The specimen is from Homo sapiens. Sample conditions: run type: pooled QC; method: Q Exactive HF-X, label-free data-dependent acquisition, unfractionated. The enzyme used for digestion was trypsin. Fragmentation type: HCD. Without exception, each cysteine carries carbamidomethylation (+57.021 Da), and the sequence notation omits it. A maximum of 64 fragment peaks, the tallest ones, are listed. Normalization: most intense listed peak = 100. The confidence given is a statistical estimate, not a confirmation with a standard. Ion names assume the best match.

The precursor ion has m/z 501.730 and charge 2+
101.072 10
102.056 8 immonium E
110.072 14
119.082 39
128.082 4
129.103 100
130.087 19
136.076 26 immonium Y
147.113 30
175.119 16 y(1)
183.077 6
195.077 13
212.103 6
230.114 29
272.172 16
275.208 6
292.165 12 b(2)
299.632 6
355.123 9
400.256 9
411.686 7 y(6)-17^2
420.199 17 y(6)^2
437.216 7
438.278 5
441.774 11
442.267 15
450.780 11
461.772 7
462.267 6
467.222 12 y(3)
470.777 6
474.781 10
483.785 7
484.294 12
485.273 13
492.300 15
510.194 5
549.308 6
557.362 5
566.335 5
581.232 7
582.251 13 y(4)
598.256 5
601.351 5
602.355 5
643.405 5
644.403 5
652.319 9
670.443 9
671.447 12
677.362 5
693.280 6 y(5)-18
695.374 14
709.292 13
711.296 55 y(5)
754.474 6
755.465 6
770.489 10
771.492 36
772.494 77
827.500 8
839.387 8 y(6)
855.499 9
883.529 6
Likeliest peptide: YKEDYER
Posterior probability: 0.99
Mods: none | Molecular formula: C44H63N11O16 | Share of listed intensity explained: 20% | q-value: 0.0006 | Source protein: Nebulin-related-anchoring protein (NRAP, Q86VF7) | Location: 822-828 | Taxon: Homo sapiens | Observed mass: 1001.445 Da | Order not fixed by the main ion series: Y5-E6